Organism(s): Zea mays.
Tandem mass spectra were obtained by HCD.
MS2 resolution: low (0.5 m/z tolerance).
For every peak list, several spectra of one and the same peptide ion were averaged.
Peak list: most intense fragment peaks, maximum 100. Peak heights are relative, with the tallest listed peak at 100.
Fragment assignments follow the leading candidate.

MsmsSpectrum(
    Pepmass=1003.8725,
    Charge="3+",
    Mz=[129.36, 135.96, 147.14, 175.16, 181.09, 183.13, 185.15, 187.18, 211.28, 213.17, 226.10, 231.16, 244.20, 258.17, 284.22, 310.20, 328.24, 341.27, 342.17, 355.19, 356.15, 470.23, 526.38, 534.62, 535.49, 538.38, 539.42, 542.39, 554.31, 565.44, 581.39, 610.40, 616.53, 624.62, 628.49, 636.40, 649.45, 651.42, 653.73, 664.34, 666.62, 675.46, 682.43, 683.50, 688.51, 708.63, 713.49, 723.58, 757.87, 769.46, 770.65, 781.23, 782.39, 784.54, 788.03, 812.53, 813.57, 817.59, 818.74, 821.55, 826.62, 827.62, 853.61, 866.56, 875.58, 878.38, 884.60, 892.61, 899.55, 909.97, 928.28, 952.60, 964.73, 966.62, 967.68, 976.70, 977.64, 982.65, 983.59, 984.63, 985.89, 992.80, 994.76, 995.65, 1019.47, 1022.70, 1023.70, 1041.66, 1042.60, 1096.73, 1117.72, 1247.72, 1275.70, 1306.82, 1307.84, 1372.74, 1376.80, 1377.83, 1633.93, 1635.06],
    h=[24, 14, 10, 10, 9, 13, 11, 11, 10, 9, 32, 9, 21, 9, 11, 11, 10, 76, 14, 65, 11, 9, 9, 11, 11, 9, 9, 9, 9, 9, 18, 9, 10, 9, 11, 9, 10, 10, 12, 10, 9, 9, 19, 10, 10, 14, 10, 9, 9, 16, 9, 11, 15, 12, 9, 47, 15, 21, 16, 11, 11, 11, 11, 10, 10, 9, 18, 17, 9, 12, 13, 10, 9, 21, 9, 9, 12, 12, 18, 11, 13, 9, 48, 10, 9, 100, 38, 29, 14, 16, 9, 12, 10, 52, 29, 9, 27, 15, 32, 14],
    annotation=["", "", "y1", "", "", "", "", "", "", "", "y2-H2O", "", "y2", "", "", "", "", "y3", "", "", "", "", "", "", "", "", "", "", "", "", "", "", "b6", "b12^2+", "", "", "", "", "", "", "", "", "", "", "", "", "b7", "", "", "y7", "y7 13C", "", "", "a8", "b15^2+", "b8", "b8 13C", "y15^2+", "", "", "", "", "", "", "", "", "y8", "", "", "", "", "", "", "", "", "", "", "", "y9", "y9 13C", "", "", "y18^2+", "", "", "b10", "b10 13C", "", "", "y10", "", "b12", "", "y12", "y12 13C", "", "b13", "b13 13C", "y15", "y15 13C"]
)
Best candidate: KLSEASPVPIPQEPTEPLLVDEDALPPK
Conf.: confident, 99%
Modifications: none
Molecular formula: C136H221N31O45
Theoretical neutral mass: 3008.5958 Da
Cleavages seen: 15 of 27
Residues whose order the peaks leave open: K1-S6, P9-I10, P11-Q12, P14-T15, P17-L18, E22-L25